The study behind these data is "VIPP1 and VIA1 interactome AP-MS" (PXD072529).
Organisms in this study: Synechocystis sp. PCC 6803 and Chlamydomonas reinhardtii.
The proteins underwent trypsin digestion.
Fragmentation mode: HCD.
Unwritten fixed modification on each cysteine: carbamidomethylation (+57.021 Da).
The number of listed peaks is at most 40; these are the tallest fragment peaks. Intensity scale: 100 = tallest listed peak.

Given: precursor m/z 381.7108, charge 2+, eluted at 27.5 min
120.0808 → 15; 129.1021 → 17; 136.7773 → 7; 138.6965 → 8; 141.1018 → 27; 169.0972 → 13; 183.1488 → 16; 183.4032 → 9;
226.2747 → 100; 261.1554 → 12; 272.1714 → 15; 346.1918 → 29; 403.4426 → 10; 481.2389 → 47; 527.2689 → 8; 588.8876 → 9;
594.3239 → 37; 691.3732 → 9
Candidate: APLGYNK
How sure: 99%
Mods: none
Elemental formula: C35H55N9O10
Theoretical neutral mass: 761.4072 Da
Precursor error: -0.2 ppm
Share of listed intensity explained: 49%
Backbone bonds with an ion: 4 of 6
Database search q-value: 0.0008
Protein: Small ribosomal subunit protein uS3c (rps3, Q08365)
Residues: 321-327
Observed mass: 761.407 Da
Fragment assignments: y2 = 261.1554 | y4 = 481.2389 | y5 = 594.3239 | y6 = 691.3732 | y6(2+) = 346.1918 | b2 = 169.0972 | y1-H2O = 129.1021 | a2 = 141.1018